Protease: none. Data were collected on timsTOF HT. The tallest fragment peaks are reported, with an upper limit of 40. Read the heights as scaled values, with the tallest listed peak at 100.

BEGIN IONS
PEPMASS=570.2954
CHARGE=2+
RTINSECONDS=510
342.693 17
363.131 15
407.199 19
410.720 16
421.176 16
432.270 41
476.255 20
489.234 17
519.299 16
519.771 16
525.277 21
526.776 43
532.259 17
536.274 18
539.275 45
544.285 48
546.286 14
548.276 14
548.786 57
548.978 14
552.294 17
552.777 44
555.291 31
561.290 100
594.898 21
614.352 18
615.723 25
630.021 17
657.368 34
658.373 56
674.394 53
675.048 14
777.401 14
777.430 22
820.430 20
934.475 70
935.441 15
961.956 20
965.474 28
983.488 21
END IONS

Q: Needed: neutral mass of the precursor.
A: Subtract 1.00728 from the m/z and multiply the result by 2: 1138.576 Da.

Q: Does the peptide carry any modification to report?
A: Nope.

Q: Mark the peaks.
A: y(3) +TRR 432.270, y(5) +LE 674.394, y(7) 2+ +NY 476.255, y(8) 2+ +T 526.776, b(8) 965.474, y(4)-NH3 544.285, y(5)-NH3 657.368, y(6)-NH3 820.430, y(6)-NH3 2+ 410.720, y(7)-NH3 934.475, p-H2O 2+ 561.290

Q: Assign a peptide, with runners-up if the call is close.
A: STNYLETRR - 99%

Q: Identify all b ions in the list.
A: b8.

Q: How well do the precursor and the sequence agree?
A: The m/z calculates to 570.2938, so the error is +2.8 ppm.

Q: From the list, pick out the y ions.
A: y3, y5, y7 and y8.